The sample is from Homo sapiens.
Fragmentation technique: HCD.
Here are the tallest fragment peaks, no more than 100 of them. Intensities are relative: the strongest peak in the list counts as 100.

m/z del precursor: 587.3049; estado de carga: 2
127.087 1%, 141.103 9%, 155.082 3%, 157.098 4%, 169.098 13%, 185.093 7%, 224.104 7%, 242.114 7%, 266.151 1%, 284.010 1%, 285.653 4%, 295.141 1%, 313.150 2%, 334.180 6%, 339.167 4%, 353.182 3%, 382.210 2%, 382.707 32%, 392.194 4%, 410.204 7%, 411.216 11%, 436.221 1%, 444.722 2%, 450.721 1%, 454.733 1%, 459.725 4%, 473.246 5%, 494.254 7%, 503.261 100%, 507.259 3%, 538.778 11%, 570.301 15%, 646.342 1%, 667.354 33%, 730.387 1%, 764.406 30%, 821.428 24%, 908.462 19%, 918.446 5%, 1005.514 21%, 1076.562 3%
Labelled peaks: 473.246 [y5], 570.301 [y6], 285.653 [y6^2], 667.354 [y7], 334.180 [y7^2], 764.406 [y8], 382.707 [y8^2], 821.428 [y9], 411.216 [y9^2], 908.462 [y10], 454.733 [y10^2], 1005.514 [y11], 503.261 [y11^2], 538.778 [y12^2], 169.098 [b2], 266.151 [b3], 353.182 [b4], 410.204 [b5], 507.259 [b6], 494.254 [y11-H2O^2], 392.194 [b5-H2O], 141.103 [a2], 382.210 [a5], 127.087 [GP-CO internal], 155.082 [GP internal], 157.098 [PS-CO internal], 185.093 [PS internal], 224.104 [PSG-H2O internal], 242.114 [PSG internal], 313.150 [APSG internal], 339.167 [PSGP internal], 436.221 [PSGPP internal]
Suggested sequence: PAPSGPPPPGSGR (99%)
Chemical formula: C51H80N16O16
Monoisotopic mass: 1172.5938 Da
Precursor mass error: +1.2 ppm
Backbone bonds with an ion: 8 of 12
Species: Homo sapiens
Measured neutral mass: 1172.595 Da
Order not fixed by the main ion series: P9-R13